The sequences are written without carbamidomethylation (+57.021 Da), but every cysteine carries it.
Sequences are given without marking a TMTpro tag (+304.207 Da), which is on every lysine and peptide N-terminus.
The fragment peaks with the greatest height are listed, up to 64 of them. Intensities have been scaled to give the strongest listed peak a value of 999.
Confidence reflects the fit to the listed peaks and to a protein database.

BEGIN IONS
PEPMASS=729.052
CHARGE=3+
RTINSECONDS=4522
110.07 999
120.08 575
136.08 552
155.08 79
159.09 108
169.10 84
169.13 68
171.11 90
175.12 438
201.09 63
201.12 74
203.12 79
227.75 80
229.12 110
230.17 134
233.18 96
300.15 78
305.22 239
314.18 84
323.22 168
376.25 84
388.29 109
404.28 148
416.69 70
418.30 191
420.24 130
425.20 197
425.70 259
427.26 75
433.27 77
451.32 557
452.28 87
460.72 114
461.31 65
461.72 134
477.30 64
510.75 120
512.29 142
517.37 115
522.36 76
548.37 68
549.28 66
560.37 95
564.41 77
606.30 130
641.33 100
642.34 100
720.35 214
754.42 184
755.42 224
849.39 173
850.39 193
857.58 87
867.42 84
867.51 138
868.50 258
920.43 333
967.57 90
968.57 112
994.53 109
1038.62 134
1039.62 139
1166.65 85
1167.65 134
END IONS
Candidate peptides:
* DEGNEAVEAVLLESIHR (99%)
Chemical formula: C87[13C]7H154N24[15N]2O33
Calculated mass: 2184.1347 Da
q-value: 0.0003
Residues the ladder does not order: E8-V10, S14-H16
Fragment assignments: 110.07 imm(H), 175.12 y1, 920.43 b6, 305.22 whole tag, 720.35 b4, 754.42 y6, 849.39 b5, 512.29 y4, 867.51 y7, 420.24 b1, 606.30 b3, 641.33 y5, 1166.65 y10, 300.15 int(EAV), 549.28 b2

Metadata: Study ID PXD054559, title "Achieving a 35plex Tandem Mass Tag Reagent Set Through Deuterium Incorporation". The sample analysed here came from Homo sapiens. Sample details: material: cells. Digest: trypsin. Which fragmentation method? HCD.